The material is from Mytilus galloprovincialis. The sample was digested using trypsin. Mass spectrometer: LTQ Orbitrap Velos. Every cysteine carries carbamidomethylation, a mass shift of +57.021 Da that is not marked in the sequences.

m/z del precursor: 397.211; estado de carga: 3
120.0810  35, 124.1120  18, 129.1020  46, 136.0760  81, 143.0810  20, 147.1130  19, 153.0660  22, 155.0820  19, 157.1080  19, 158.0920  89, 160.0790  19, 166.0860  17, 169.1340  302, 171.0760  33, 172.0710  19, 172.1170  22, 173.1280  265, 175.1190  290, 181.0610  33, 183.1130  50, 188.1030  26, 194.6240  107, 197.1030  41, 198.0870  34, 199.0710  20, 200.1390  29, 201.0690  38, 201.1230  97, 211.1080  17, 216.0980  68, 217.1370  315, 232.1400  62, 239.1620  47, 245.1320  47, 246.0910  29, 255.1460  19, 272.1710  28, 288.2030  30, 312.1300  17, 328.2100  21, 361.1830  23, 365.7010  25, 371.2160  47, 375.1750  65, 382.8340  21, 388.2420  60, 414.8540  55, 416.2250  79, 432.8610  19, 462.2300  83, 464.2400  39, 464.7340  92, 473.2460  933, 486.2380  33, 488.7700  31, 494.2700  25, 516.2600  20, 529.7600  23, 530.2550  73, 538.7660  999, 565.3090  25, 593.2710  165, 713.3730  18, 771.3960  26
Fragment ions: 175.1190 = y1 +R; 388.2420 = y3 +GR; 194.6240 = y3++; 365.7010 = y6++ +NID; 416.2250 = y7++ +T; 473.2460 = y8++ +N; 538.7660 = y9++ +M; 245.1320 = b2 +IM; 157.1080 = y1-H2O; 158.0920 = y1-NH3; 371.2160 = y3-NH3; 486.2380 = y4-NH3; 713.3730 = y6-NH3; 464.2400 = y8-H2O++; 464.7340 = y8-NH3++; 529.7600 = y9-H2O++; 530.2550 = y9-NH3++; 217.1370 = a2; 188.1030 = NT-CO internal; 198.0870 = NT-H2O internal; 216.0980 = NT internal; 246.0910 = MN internal
Rank 1: IMNTNIDGRR, confident, 99%
Chemical formula: C47H84N18O16S
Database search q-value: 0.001
Protein's organism: Mytilus galloprovincialis
Precursor neutral mass: 1188.611 Da
Order taken from the database: N5-D7, G8-R9